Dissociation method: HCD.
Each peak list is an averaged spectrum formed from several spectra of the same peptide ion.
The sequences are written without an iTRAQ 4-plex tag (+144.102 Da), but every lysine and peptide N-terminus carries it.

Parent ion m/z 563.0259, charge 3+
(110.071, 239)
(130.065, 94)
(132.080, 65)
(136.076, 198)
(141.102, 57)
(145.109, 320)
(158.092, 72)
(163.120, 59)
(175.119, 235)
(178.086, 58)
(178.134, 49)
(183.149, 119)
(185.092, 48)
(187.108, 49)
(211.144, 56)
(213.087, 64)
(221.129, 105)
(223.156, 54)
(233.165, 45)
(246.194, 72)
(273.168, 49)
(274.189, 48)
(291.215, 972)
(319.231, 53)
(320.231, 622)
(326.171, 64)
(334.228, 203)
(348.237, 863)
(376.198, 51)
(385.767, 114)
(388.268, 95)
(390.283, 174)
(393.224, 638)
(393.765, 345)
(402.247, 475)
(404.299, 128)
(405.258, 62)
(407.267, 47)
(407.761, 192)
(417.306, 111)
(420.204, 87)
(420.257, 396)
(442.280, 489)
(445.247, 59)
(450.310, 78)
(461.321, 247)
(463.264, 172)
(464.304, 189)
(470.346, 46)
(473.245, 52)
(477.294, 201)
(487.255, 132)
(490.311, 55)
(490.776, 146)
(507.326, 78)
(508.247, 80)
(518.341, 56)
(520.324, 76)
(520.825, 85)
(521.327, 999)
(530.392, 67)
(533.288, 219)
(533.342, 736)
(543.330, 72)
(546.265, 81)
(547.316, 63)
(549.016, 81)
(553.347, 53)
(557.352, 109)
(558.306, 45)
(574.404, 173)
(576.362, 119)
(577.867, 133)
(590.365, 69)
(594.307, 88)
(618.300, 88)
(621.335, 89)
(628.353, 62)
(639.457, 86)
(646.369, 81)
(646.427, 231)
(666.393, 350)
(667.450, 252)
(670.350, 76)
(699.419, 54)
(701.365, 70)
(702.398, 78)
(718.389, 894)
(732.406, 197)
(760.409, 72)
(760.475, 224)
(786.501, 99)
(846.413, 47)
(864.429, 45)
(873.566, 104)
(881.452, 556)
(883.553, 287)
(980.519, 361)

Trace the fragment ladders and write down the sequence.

For precursor m/z 563.0259 and charge 3+: neutral mass 1686.056 Da.

Start at 19.018 (water plus a proton) and follow the y series from the C-terminus:
y1 291.215: +272.197 = K(+144.10)
y2 420.257: +129.042 = E
y3 533.342: +113.085 = L/I
y4 646.427: +113.085 = L/I
y5 760.475: +114.048 = N
Last y -> MH+ (whole peptide): 926.59 = a gap of unknown composition

b series from the N-terminal end, starting value H+ (1.007):
b1 417.306: +416.299 = K(+144.10) with the terminal +144.10
b2 530.392: +113.086 = L/I
b3 667.450: +137.058 = H

b 667.450 plus y 760.475 differs from the neutral mass plus two protons by 260.15 = a gap consistent with F + L/I

That gives KLH[gap 260.15]NLLEK; these steps do not settle the rest. Any L could be I.

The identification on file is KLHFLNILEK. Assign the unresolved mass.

260.15 Da is FL, whose residues add up to 260.152.
Calculated mass 1686.056 Da; observed 1686.056 Da.

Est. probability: 99%
Fragment ions: b6++ = 521.327, y1 = 291.215, y3 = 533.342, y2-H2O = 402.247, y2 = 420.257, whole tag = 145.109, b3 = 667.450, immonium H = 110.071, y4 = 646.427, y5 = 760.475, b3++ = 334.228, b4++ = 407.761, b5++ = 464.304, b7++ = 577.867, b1 = 417.306, p-NH3+++ = 557.352, a3 = 639.457, b2 = 530.392, y1-NH3 = 274.189